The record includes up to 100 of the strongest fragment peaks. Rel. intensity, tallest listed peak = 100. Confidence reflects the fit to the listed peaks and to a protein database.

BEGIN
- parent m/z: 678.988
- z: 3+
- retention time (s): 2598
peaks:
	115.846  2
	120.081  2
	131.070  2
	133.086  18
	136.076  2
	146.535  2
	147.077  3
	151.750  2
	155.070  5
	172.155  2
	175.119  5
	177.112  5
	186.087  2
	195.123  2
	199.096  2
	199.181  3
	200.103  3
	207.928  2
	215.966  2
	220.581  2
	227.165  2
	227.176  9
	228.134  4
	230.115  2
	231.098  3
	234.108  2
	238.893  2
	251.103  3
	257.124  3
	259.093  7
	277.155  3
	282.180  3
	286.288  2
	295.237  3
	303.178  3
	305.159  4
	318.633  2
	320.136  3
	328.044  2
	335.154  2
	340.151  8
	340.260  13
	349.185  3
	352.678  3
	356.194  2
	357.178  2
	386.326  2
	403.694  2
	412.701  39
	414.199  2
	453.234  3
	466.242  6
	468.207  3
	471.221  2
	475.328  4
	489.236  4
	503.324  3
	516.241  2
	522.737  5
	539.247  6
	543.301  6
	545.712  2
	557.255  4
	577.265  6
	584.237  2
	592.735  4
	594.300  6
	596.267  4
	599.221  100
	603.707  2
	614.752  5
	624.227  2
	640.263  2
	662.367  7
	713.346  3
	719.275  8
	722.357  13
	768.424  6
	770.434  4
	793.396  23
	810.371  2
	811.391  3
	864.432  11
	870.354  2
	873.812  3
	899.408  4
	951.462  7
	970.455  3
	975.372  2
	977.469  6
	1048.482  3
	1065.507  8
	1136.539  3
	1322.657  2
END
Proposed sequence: EEVQAGVDAANSAAQQYQR
ID confidence: 99%
Molecular formula: C83H131N27O33
Explained intensity: 29%
Cleavages seen: 13 of 18
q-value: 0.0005
Assignments:
y6+: 793.40
y5+: 722.36
y7+: 864.43
y9+: 1065.51
b3-H2O+: 340.15
y8+: 951.46
b2+: 259.09
y4+: 594.30
b5-H2O+: 539.25
y3+: 466.24
y1+: 175.12
b6-H2O+: 596.27
int(AGV): 228.13
b9+: 899.41
b5+: 557.26
y10+: 1136.54
b4-H2O+: 468.21
a2+: 231.10
y9-NH3+: 1048.48
b10+: 970.46
y2+: 303.18
b7+: 713.35
int(QAG): 257.12
int(VQAG): 356.19
int(EVQ): 357.18
Y immonium: 136.08
int(SAA): 230.12

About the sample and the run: The sample originates from Mus musculus. Recorded for this sample: strain: CM+ leukemia cells (Cbfb+/56M, Mx1-Cre+), mixed C57BL/6;129S background; material: leukemia cells, nuclear lysate; health: acute myeloid leukemia; treatment: vehicle (DMSO); time: 24 h; extract: anti-RUNX1 immunoprecipitation. Digestion: trypsin. Instrument: Orbitrap Fusion Lumos (fragmentation by HCD).